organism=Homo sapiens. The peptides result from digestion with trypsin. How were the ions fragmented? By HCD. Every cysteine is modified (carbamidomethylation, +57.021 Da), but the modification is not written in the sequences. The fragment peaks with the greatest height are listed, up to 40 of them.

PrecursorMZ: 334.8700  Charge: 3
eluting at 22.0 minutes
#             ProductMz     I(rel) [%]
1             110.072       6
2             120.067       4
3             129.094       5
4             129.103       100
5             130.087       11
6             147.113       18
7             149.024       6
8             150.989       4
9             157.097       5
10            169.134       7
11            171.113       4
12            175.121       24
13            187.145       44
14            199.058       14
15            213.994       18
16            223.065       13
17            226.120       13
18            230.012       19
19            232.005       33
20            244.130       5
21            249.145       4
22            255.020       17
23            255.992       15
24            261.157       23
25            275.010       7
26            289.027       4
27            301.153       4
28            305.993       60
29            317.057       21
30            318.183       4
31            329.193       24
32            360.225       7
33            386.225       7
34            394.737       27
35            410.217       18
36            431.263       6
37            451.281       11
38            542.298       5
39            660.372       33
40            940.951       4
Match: TLKTQAVNK
Estimated probability: 90%
Next best: none in contention
Mods: none; Calculated monoisotopic mass: 1001.5869 Da; Mass error: +1.2 ppm
Explained peaks: {"129.103": "y1-H2O", "187.145": "a2", "660.372": "y6", "394.737": "y7^2", "329.193": "prec-NH3^3", "261.157": "y2", "147.113": "y1", "130.087": "y1-NH3", "451.281": "y8^2", "386.225": "y7-NH3^2", "360.225": "y3", "431.263": "y4", "542.298": "y5-NH3", "244.130": "y2-NH3", "301.153": "TQA internal"}